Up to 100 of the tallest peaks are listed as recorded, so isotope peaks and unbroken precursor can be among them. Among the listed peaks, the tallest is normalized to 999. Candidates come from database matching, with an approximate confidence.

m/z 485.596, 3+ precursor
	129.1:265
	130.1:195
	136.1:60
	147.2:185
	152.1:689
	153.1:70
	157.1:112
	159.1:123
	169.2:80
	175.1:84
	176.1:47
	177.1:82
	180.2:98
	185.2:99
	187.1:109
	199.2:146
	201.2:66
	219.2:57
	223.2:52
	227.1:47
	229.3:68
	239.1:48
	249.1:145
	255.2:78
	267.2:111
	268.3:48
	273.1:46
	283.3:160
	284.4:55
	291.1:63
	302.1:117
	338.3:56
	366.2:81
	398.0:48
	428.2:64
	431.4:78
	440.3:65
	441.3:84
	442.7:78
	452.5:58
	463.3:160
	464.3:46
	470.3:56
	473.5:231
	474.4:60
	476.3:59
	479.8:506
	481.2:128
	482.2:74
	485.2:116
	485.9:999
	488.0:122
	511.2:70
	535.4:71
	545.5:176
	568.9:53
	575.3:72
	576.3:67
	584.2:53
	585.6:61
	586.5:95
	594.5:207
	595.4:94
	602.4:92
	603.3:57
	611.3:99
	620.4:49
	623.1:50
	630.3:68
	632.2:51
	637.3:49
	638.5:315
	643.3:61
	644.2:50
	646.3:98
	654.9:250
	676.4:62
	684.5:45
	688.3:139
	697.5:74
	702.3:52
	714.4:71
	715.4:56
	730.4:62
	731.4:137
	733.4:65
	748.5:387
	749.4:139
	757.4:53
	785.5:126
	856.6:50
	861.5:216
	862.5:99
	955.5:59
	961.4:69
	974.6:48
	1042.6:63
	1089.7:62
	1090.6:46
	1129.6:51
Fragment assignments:
ion	m/z
y1-H2O	129.1
y1	147.2
a1	152.1
b1	180.2
a2	239.1
b2-H2O	249.1
b2	267.2
y3-H2O	273.1
y3	291.1
b3	366.2
y8(2+)	431.4
parent-H2O(3+)	479.8
b4	481.2
y9(2+)	488.0
y5	535.4
y10(2+)	545.5
b11(2+)	611.3
y12(2+)	638.5
b12(2+)	654.9
y7	748.5
y7 M+1	749.4
y8	861.5
y8 M+1	862.5
y9	974.6
y10	1089.7
y10 M+1	1090.6
Proposed sequence: [Acetyl]-HSVDLIGRPFGSK
Confidence in the match: good
Modified residues: acetylation on the N-terminus
Formula: C65H103N19O19
Calculated monoisotopic mass: 1453.7678 Da
Matched intensity: 40%
Backbone bonds with an ion: 10 of 12
Measured neutral mass: 1453.766 Da

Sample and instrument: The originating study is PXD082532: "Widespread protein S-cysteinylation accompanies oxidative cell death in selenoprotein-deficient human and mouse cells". Organisms in this study: Homo sapiens and Mus musculus. Conditions of this sample: extract: in-gel tryptic digest. Digest: trypsin. The fragmentation method was HCD, and the measurements were made on Orbitrap Fusion Lumos. Fragment m/z values are accurate only to about 0.5.